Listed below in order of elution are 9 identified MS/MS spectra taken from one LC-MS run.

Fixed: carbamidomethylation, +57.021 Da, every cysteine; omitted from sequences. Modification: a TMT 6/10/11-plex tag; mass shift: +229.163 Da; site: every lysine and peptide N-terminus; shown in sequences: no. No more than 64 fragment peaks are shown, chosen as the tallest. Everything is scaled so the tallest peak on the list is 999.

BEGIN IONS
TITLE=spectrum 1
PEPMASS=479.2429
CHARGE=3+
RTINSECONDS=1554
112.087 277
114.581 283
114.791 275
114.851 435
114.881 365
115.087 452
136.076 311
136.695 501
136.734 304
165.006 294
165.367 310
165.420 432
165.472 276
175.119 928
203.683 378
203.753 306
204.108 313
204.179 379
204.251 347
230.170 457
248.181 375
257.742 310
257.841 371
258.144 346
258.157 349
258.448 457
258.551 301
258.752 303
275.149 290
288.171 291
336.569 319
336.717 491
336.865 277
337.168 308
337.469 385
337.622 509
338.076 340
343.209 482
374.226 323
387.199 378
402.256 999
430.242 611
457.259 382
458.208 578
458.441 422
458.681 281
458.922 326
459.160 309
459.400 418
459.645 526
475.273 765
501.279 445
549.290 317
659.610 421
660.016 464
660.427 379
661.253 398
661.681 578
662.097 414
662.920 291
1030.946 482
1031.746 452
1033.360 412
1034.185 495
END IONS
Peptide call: TAM(ox)GSNQASPAR
Confidence in the match: 0.90
Neutral mass: 1434.707 Da; Order taken from the database: T1-A2, G4-Q7, P10-A11
Peak annotations:
402.256: b2
175.119: y1
430.242: y4
343.209: y3
230.170: whole tag
501.279: y5
549.290: b3
112.087: immonium R-NH3

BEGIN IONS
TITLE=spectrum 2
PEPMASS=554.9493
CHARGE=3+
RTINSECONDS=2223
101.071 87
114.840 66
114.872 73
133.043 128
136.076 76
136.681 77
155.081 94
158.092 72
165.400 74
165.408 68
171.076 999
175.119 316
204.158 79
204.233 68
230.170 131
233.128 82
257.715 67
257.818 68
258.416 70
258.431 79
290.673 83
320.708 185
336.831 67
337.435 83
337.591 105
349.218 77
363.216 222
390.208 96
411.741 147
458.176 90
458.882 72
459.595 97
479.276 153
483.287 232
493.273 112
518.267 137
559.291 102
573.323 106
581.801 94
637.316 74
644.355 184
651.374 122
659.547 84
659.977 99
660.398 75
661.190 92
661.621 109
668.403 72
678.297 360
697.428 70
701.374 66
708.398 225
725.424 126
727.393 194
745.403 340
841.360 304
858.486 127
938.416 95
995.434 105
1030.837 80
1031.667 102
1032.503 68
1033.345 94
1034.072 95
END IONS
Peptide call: RGGPAGPYCQSQR
Confidence in the match: 0.99
Neutral mass: 1661.826 Da; Order taken from the database: R1-A5, S11-Q12
Peak annotations:
678.297: y5
175.119: y1
841.360: y6
483.287: b3-NH3
708.398: b6-NH3
363.216: b6^2
411.741: b7^2
518.267: y4
230.170: whole tag
133.043: immonium C(cam)
725.424: b6
651.374: b5-NH3
493.273: b8^2
995.434: y8
390.208: y3
938.416: y7
101.071: immonium Q
290.673: b4-NH3^2
136.076: immonium Y
637.316: b10^2
158.092: y1-NH3
668.403: b5
697.428: a6

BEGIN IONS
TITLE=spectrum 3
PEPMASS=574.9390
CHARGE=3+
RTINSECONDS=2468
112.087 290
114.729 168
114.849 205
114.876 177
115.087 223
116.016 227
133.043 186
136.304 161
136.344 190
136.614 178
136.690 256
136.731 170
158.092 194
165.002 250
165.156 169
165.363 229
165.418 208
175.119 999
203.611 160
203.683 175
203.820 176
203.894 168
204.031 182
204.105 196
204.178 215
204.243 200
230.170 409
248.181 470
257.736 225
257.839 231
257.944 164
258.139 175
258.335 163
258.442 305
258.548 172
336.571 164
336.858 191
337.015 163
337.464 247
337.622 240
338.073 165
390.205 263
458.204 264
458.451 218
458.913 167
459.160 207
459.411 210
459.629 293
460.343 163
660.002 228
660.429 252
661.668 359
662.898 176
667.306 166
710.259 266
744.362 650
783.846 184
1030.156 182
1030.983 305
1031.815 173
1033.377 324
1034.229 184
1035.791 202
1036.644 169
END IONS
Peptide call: CCCLRPQESQR
Confidence in the match: 0.98
Neutral mass: 1721.795 Da; Order taken from the database: L4-R5, P6-E8, S9-Q10
Peak annotations:
175.119: y1
744.362: y6
230.170: whole tag
112.087: immonium R-NH3
710.259: b3
390.205: b1
158.092: y1-NH3
133.043: immonium C(cam)
667.306: b8^2

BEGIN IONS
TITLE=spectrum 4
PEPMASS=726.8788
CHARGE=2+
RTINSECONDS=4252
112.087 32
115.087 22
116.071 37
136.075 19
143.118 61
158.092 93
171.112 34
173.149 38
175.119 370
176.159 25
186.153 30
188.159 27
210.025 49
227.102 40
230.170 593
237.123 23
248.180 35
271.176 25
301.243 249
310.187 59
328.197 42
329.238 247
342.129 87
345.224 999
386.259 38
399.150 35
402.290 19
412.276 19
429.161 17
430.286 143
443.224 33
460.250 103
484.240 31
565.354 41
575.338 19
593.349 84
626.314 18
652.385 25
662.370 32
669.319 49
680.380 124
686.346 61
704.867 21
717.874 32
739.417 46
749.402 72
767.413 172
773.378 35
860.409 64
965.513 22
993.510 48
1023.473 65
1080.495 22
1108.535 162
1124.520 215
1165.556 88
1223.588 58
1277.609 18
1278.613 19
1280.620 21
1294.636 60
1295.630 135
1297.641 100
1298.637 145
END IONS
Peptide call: VTYSSPEDGIR
Confidence in the match: 0.99
Neutral mass: 1451.743 Da; Order taken from the database: P6-E7
Peak annotations:
345.224: y3
230.170: whole tag
175.119: y1
301.243: a1
329.238: b1
1124.520: y10
767.413: b5
1108.535: b8
430.286: b2
680.380: b4
460.250: y4
158.092: y1-NH3
1165.556: b9
342.129: int(PED)
593.349: b3
749.402: b5-H2O
1023.473: y9
860.409: y8
143.118: int(GI-CO)
686.346: y6
669.319: y6-NH3
993.510: b7
739.417: a5
328.197: y3-NH3
565.354: a3
227.102: int(PE)
399.150: int(PEDG)
773.378: y7
171.112: int(GI)
443.224: y4-NH3
112.087: immonium R-NH3
662.370: b4-H2O
717.874: p-H2O^2
271.176: y2-NH3
652.385: a4
965.513: a7
402.290: a2
412.276: b2-H2O
575.338: b3-H2O
136.075: immonium Y
429.161: int(SPED)

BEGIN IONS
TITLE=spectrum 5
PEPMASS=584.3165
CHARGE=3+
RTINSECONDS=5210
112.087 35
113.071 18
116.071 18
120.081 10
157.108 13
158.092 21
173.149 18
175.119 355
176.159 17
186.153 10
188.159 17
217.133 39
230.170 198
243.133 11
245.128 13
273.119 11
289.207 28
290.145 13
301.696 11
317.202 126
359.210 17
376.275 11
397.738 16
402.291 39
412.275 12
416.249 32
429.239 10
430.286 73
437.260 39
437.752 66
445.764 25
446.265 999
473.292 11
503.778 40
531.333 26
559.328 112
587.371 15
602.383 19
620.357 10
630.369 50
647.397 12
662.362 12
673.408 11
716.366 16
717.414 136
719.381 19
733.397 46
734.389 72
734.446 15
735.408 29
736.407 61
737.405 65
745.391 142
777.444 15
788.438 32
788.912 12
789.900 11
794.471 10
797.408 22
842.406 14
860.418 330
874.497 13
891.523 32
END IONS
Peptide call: SIEADDPFKDR
Confidence in the match: 0.99
Neutral mass: 1749.928 Da; Order taken from the database: none
Peak annotations:
446.265: y5^2
175.119: y1
860.418: b6
230.170: whole tag
745.391: b5
717.414: int(DPFK)
317.202: b1
559.328: b3
430.286: b2
437.752: y5-NH3^2
630.369: b4
503.778: y6^2
402.291: a2
437.260: y5-H2O^2
217.133: int(PF-CO)
112.087: immonium R-NH3
891.523: y5
289.207: a1
531.333: a3
158.092: y1-NH3
602.383: int(PFK)
397.738: y4^2
777.444: y4-NH3
842.406: b6-H2O
290.145: y2
245.128: int(PF)
157.108: y1-H2O
874.497: y5-NH3
788.912: b10^2
647.397: y3
412.275: b2-H2O
473.292: int(KD)
273.119: y2-NH3
243.133: int(IE)
120.081: immonium F
794.471: y4
620.357: int(FKD)

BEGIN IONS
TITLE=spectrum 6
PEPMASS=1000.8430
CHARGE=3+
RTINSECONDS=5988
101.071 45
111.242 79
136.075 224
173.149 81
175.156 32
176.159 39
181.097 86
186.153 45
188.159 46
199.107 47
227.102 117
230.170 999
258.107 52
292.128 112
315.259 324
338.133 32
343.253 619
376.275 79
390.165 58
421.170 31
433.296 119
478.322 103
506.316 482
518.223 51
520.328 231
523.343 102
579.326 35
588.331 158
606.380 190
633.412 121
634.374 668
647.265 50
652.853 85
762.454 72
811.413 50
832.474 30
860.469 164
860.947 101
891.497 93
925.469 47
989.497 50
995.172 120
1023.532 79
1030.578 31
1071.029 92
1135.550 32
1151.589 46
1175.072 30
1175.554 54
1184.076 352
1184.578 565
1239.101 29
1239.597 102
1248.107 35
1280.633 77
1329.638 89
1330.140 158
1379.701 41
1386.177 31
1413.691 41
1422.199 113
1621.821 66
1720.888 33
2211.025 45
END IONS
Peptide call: LYQPEYQEVSTEEQREEISGK
Confidence in the match: 0.99
Neutral mass: 2999.507 Da; Order taken from the database: S10-E12, Q14-R15
Peak annotations:
230.170: whole tag
634.374: b3
343.253: b1
1184.578: y18^2 M+1
506.316: b2
1184.076: y18^2
315.259: a1
520.328: y3
136.075: immonium Y
606.380: a3
860.469: b5
1330.140: y20^2 M+1
588.331: y8^2
633.412: y4
995.172: p-NH3^3
433.296: y2
227.102: int(PE)
292.128: int(YQ)
478.322: a2
1239.597: y19-NH3^2
860.947: y13^2
891.497: y6
1071.029: y16^2
1329.638: y20^2
652.853: y9^2
1023.532: b6
376.275: y1
1280.633: b8
762.454: y5
1621.821: y12
390.165: int(PEY)
1175.554: b17-H2O^2
258.107: int(QE)
518.223: int(YQPE)
647.265: int(PEYQE)
989.497: y15^2
811.413: y12^2
199.107: int(PE-CO)
925.469: y14^2
1151.589: b7
101.071: immonium Q
1379.701: b9
579.326: y8-H2O^2
1248.107: y19^2
1720.888: y13
1135.550: y17^2
421.170: int(EYQ)
1030.578: y7-NH3
1175.072: y18-H2O^2
832.474: a5
1239.101: y19-H2O^2

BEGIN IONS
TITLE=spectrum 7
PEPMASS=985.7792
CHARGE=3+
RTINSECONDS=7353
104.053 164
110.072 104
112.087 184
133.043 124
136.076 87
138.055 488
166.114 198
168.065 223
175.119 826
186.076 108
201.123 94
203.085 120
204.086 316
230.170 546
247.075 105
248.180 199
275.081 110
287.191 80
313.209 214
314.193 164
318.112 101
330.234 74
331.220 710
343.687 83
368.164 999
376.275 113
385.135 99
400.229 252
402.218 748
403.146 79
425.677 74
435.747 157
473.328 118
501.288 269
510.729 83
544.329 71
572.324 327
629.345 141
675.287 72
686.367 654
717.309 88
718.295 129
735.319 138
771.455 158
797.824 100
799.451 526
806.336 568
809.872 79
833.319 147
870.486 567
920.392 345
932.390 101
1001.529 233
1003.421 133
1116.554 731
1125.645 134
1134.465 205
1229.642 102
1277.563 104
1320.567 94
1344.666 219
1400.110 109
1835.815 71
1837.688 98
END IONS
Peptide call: GDVAGGLAMDIDNCSVMAVDCEDRR
Confidence in the match: 0.99
Neutral mass: 2954.316 Da; Order taken from the database: N13-M17, A18-V19, C21-D23
Peak annotations:
368.164: y5^2
175.119: y1
402.218: b2
1116.554: b10
331.220: y2
686.367: b6
806.336: y13^2
870.486: b8
230.170: whole tag
799.451: b7
920.392: y15^2
572.324: b4
501.288: b3
1001.529: b9
1344.666: b12
313.209: y2-H2O
1134.465: y9-NH3
166.114: y2^2
112.087: immonium R-NH3
314.193: y2-NH3
104.053: immonium M
771.455: a7
833.319: y6-NH3
629.345: b5
735.319: y5
1003.421: y8-NH3
718.295: y5-NH3
133.043: immonium C(cam)
203.085: int(AM)
275.081: int(NC)
247.075: int(MD)
1277.563: y23^2
1229.642: b11
318.112: int(AMD)
932.390: y7-NH3
797.824: y13-NH3^2
1320.567: y11-NH3
717.309: y5-H2O
510.729: y8^2
287.191: b1
425.677: y6^2
544.329: a4

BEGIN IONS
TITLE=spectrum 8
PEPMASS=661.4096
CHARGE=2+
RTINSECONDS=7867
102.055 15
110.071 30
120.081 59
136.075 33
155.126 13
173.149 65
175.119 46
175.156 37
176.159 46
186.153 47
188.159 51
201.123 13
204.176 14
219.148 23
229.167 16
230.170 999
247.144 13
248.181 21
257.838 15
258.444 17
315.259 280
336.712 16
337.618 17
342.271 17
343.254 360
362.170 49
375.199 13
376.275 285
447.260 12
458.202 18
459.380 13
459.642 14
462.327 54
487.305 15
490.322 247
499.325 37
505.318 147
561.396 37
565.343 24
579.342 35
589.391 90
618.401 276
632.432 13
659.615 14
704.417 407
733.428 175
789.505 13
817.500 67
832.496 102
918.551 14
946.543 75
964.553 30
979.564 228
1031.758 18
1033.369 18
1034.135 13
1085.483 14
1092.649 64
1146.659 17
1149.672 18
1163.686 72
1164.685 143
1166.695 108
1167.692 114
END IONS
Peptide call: IFVDIEK
Confidence in the match: 0.99
Neutral mass: 1320.805 Da; Order taken from the database: none
Peak annotations:
230.170: whole tag
704.417: b4
343.254: b1
376.275: y1
315.259: a1
618.401: y3
490.322: b2
979.564: y6
733.428: y4
505.318: y2
832.496: y5
589.391: b3
946.543: b6
817.500: b5
120.081: immonium F
462.327: a2
362.170: int(FVD)
561.396: a3
219.148: int(FV-CO)
487.305: y2-H2O
102.055: immonium E
918.551: a6
247.144: int(FV)
789.505: a5

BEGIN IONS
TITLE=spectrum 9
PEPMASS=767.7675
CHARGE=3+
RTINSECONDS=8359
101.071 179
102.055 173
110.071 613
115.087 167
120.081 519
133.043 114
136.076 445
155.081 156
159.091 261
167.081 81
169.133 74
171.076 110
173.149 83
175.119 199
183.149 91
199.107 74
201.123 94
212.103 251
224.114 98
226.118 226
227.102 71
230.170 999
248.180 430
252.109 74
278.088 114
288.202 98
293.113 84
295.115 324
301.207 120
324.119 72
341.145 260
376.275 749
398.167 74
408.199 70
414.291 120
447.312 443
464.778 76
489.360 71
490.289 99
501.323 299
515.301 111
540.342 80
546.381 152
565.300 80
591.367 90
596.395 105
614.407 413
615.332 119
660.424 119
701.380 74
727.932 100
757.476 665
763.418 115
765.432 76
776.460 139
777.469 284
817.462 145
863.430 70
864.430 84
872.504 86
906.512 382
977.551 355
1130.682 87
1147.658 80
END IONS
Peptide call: ALSIYEALGGPQDPNVAK
Confidence in the match: 0.99
Neutral mass: 2300.281 Da; Order taken from the database: L8-G9, G10-Q12
Peak annotations:
230.170: whole tag
376.275: y1
757.476: y5
136.076: immonium Y
447.312: y2
614.407: b4
906.512: b6
977.551: b7
501.323: b3
777.469: b5
341.145: int(PQD)
212.103: int(GGP)
101.071: immonium Q
102.055: immonium E
546.381: y3
301.207: b1
414.291: b2
660.424: y4
596.395: b4-H2O
872.504: y6
1147.658: b9
398.167: int(GPQD)

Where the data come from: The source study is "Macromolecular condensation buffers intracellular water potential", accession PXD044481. Sample from Mus musculus. Sample details: material: primary lung fibroblasts; tmt channels: control, hypoosmotic, hyperosmotic, low temperature, high temperature (duplicates) mixed in one run. For digestion, trypsin was used. MS2 spectra: HCD, acquired on Q Exactive.